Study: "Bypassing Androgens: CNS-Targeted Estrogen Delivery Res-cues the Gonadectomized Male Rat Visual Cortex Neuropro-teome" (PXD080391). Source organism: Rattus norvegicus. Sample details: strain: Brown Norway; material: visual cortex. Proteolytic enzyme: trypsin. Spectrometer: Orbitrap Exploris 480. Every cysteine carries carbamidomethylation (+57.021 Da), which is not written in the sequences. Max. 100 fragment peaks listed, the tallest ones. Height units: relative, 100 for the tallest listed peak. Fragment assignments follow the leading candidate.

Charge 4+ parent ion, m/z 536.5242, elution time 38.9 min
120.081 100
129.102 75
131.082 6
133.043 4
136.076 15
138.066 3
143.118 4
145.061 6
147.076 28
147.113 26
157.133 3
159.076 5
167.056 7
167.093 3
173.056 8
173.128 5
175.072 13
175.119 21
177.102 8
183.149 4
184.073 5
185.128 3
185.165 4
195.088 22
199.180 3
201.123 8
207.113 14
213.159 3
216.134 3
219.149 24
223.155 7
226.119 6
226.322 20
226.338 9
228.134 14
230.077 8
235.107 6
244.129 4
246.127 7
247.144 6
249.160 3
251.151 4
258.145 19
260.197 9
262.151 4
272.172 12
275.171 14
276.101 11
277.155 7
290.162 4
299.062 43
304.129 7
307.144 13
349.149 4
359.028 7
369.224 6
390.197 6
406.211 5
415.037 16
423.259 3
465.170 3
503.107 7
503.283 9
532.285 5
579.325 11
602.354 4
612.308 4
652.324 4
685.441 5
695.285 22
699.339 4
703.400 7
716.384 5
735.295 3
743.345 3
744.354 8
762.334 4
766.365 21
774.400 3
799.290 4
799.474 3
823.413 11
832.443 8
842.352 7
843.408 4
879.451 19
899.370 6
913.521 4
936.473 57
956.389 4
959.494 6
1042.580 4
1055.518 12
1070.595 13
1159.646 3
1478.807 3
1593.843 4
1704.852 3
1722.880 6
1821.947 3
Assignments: immonium F = 120.081, y_1-H2O+ = 129.102, a_2+ = 147.076, y_1+ = 147.113, b_2+ = 175.072, y_2-NH3+ = 258.145, y_2+ = 275.171, b_3-H2O+ = 304.129, y_3+ = 390.197, y_4+ = 503.283, y_5+ = 602.354, y_6+ = 703.400, y_7+ = 832.443, y_13+ = 1478.807, y_14+ = 1593.843, y_15+ = 1722.880, y_16+ = 1821.947
Candidates:
#1 SSFVEDKTTTSKETVLDQK (confidence 99%)
PTMs: none
Bonds covered: 12 of 18
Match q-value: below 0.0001
Stretches of unproven order: K7-K12